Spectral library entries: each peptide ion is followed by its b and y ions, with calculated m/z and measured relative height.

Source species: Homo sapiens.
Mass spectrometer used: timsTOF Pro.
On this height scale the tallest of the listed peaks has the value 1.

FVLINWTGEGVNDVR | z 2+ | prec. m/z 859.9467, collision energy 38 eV
[247.144:1.000] [b2],
[274.187:0.195] [y2],
[360.228:0.152] [b3],
[473.312:0.266] [b4],
[503.257:0.195] [y4],
[587.355:0.316] [b5],
[602.326:0.252] [y5],
[659.347:0.851] [y6],
[773.434:0.277] [b6],
[788.390:0.500] [y7],
[845.411:0.376] [y8],
[874.482:0.280] [b7],
[931.504:0.138] [b8],
[946.459:0.840] [y9],
[1060.546:0.216] [b9],
[1132.538:0.475] [y10],
[1246.581:0.741] [y11],
[1359.665:0.521] [y12],
[1472.749:0.124] [y13]

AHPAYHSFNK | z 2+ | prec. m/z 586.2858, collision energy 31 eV
[209.103:0.648] [b2],
[495.256:0.669] [y4],
[632.315:1.000] [y5],
[795.378:0.426] [y6],
[866.416:0.324] [y7],
[963.468:0.351] [y8],
[1025.459:0.696] [b9]

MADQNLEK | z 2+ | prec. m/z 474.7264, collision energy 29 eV
[276.155:0.546] [y2],
[389.239:0.458] [y3],
[503.282:0.347] [y4],
[631.341:0.477] [y5],
[746.368:0.532] [y6],
[817.405:1.000] [y7]